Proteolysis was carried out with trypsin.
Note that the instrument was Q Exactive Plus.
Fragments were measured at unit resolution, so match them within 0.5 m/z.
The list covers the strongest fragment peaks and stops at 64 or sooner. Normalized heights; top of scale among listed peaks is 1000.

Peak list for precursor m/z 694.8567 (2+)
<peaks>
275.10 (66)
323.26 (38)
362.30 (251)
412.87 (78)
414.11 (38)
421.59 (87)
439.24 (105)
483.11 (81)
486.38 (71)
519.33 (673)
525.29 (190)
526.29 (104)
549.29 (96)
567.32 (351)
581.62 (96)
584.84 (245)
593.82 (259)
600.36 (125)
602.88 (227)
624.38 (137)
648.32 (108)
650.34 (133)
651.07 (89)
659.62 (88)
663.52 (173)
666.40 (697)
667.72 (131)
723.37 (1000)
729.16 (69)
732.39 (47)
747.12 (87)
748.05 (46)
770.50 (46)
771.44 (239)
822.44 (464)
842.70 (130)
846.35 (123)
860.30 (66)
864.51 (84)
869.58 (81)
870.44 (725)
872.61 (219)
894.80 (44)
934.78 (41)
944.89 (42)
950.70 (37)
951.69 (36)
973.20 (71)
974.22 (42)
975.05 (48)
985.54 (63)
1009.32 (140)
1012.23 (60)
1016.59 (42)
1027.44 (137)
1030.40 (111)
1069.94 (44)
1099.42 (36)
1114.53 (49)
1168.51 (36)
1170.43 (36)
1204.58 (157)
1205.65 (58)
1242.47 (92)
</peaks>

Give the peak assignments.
{"275.10": "y2 +QK", "362.30": "y3 +S", "525.29": "y4 +Y", "624.38": "y5 +V", "771.44": "y6 +F", "872.61": "y7 +T", "1030.40": "y9 +GT", "1204.58": "y11 +SS", "602.88": "y11++", "659.62": "y12++ +L", "864.51": "b9", "1027.44": "b10 +Y", "1114.53": "b11 +S", "1242.47": "b12 +Q", "1099.42": "y10-H2O", "600.36": "b7-H2O", "846.35": "b9-H2O", "1205.65": "y11 isotope"}

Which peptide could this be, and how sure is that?
ALSSGTTFVYSQK 99%

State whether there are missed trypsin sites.
Missed sites: 0.

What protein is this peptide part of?
SPbeta prophage-derived uncharacterized protein YolA (yolA, O31994), residues 137 to 149.

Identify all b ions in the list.
b9, b10, b11 and b12.